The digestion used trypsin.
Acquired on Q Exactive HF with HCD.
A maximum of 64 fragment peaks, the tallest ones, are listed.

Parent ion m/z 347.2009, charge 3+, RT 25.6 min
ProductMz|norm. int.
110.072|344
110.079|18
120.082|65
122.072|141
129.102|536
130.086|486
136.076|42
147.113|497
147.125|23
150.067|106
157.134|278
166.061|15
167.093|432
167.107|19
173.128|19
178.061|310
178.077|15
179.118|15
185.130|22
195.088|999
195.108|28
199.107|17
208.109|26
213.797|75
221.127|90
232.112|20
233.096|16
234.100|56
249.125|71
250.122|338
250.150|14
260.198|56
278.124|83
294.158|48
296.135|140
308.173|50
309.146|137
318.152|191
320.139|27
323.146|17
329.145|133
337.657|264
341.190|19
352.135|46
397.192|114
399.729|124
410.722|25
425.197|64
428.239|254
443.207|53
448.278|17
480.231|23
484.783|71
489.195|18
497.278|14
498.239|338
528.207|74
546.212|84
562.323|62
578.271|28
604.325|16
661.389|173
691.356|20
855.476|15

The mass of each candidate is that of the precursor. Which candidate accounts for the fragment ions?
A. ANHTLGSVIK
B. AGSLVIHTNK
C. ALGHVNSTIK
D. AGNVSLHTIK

The peptide is ALGHVNSTIK (C). A count of matched b and y ions gives 4 for A, 2 for B, 10 for C and 3 for D.

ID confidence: 99%
Interpreted peaks: y1 = 147.11, y2 = 260.20, y4 = 448.28, y5 = 562.32, y6 = 661.39, y7++ = 399.73, y8 = 855.48, y8++ = 428.24, y9++ = 484.78, b2 = 185.13, y1-H2O = 129.10, y1-NH3 = 130.09, a2 = 157.13, internal GHV = 294.16, internal LGH = 308.17, imm(H) = 110.07